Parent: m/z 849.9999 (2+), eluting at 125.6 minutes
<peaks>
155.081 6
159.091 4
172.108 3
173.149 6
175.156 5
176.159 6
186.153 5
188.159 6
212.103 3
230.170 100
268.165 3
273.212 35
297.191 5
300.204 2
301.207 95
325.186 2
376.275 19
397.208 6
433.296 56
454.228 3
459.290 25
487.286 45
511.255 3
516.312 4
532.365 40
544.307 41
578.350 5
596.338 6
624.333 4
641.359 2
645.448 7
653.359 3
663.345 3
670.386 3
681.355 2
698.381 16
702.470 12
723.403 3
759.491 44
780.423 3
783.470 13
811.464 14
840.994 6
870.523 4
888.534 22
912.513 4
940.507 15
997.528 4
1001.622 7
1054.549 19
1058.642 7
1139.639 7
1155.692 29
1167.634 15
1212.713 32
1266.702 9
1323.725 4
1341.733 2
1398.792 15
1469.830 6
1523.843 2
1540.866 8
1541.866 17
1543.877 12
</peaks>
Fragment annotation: [(155.081, "GP internal"), (159.091, "immonium W"), (212.103, "GPG internal"), (230.170, "cleaved tag"), (268.165, "PGL internal"), (273.212, "a1"), (301.207, "b1"), (325.186, "GPGL internal"), (376.275, "y1"), (397.208, "PGLE internal"), (433.296, "y2"), (454.228, "PGLEG internal"), (459.290, "a2"), (487.286, "b2"), (516.312, "a3"), (532.365, "y3"), (544.307, "b3"), (578.350, "y10++"), (641.359, "b4"), (645.448, "y4"), (670.386, "a5"), (698.381, "b5"), (702.470, "y5"), (759.491, "y6"), (783.470, "a6"), (811.464, "b6"), (840.994, "prec-H2O++"), (870.523, "y7-H2O"), (888.534, "y7"), (912.513, "a7"), (940.507, "b7"), (997.528, "b8"), (1001.622, "y8"), (1054.549, "b9"), (1058.642, "y9"), (1139.639, "a10"), (1155.692, "y10"), (1167.634, "b10"), (1212.713, "y11"), (1266.702, "b11"), (1323.725, "b12"), (1398.792, "y12")]
Best hit: [+229.1629]-AWGPGLEGGIVGK[+229.1629] (confidence 99%)
Mods: a TMT 6/10/11-plex tag on the N-terminus and a TMT 6/10/11-plex tag on K13
Calculated monoisotopic mass: 1697.9870 Da
Mass error: -1.1 ppm
Intensity explained: 88%
Order taken from the database: none

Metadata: Sample from Mus musculus. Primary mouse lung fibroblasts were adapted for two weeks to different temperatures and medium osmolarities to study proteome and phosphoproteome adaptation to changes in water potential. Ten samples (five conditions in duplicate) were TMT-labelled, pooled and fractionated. The sample: material: primary lung fibroblasts; tmt channels: control, hypoosmotic, hyperosmotic, low temperature, high temperature (duplicates) mixed in one run. For digestion, trypsin was used. Spectra from Q Exactive, fragmentation method HCD.